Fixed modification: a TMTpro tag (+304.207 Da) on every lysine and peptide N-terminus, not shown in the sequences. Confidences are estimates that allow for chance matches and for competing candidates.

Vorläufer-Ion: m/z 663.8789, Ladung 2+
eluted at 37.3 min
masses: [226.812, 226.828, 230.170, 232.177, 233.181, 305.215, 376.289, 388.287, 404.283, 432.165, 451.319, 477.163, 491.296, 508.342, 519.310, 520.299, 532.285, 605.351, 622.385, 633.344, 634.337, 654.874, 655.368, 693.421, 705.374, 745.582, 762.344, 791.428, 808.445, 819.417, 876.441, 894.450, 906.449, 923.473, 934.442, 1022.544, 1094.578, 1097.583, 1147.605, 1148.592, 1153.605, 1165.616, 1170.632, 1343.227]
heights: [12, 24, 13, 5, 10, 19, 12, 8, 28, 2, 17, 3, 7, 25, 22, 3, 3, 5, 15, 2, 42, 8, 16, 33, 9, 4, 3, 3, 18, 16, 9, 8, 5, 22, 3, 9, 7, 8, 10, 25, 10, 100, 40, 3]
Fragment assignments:
- 451.319: y1 +K
- 508.342: y2 +G
- 622.385: y3 +N
- 693.421: y4 +A
- 808.445: y5 +D
- 923.473: y6 +D
- 404.283: b1 +V
- 519.310: b2 +D
- 634.337: b3 +D
- 705.374: b4 +A
- 819.417: b5 +N
- 876.441: b6 +G
- 791.428: y5-NH3
- 906.449: y6-NH3
- 376.289: a1
- 654.874: p-H2O²⁺
- 655.368: p-NH3²⁺
- 305.215: cleaved tag
Candidates, best first:
#1 VDDANGK (confidence 99%)
Elemental formula: C44[13C]14H97N11[15N]4O19; Bonds covered: 6 of 6; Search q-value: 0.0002; Protein: Penicillin-binding protein 1A (mrcA, Q6MRC8); Residues: 670-676; Measured neutral mass: 1325.743 Da; Order not shown by the fragments: none

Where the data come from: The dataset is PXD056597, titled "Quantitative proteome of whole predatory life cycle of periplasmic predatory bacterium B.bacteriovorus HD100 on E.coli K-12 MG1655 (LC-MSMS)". Species of origin: Bdellovibrio bacteriovorus HD100. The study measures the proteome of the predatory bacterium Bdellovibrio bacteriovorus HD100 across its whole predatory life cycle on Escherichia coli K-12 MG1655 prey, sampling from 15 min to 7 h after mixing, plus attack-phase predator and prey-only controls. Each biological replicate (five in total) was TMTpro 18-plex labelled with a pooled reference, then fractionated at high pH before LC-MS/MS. The sample: strain: HD100 and K-12 MG1655; material: cell pellet; genotype: wild type; medium: Ca/HEPES buffer. Proteolysis was carried out with trypsin. Measurements were performed with Orbitrap Fusion Lumos as the instrument.